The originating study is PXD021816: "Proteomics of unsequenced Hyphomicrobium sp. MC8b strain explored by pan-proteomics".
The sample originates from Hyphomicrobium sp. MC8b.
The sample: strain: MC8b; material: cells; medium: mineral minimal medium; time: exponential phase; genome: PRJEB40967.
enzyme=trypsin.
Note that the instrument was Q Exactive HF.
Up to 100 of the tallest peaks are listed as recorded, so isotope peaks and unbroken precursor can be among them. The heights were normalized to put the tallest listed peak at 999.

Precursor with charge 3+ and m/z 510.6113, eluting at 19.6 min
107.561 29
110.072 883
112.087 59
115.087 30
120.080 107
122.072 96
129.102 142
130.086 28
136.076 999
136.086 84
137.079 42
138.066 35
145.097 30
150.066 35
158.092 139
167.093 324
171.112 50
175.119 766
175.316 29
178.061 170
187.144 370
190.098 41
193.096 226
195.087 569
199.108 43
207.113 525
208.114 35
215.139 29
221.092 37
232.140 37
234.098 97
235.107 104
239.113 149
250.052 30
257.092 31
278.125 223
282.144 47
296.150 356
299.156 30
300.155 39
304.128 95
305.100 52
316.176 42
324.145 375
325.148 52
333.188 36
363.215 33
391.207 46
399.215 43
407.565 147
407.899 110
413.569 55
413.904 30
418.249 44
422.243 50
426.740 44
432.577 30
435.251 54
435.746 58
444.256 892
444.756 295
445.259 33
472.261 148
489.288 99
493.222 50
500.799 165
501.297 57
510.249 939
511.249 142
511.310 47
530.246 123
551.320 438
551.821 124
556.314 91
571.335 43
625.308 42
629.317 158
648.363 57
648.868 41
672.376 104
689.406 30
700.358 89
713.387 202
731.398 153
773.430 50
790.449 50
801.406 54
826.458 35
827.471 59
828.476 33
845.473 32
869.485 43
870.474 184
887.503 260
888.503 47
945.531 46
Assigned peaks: 175.119 y_1, 418.249 y_3, 489.288 y_4, 689.406 y_6, 790.449 y_7, 887.503 y_8, 444.256 y_8²⁺, 500.799 y_9²⁺, 551.320 y_10²⁺, 413.569 y_11³⁺, 648.363 y_12²⁺, 432.577 y_12³⁺, 235.107 b_2, 158.092 y_1-NH3, 472.261 y_4-NH3, 571.335 y_5-NH3, 672.376 y_6-NH3, 773.430 y_7-NH3, 869.485 y_8-H2O, 870.474 y_8-NH3, 435.251 y_8-H2O²⁺, 435.746 y_8-NH3²⁺, 625.308 b_6-H2O, 207.113 a_2, 167.093 int GH-CO, 171.112 int VA, 187.144 int TI-CO, 193.096 int YG-CO, 195.087 int GH, 199.108 int PT, 215.139 int TI, 221.092 int YG, 239.113 int HT, 282.144 int PTT-H2O, 300.155 int PTT, 110.072 imm(H), 112.087 imm(R-NH3), 136.076 imm(Y), 137.079 imm(Y) 13C, 208.114 a_2 13C, 413.904 y_11³⁺ 13C, 444.756 y_8²⁺ 13C, 445.259 y_8²⁺ 13C2, 501.297 y_9²⁺ 13C, 551.821 y_10²⁺ 13C, 648.868 y_12²⁺ 13C, 888.503 y_8 13C
Shortlist: {"AYGHTIPTTVASRR": "99%"}
Matched intensity: 64%; Protein: Succinate semialdehyde dehydrogenase (SAMN04488557_1913, A0A1I7NF50); Location: 124-137; Residues whose order the peaks leave open: A1-Y2, T9-V10, S12-R13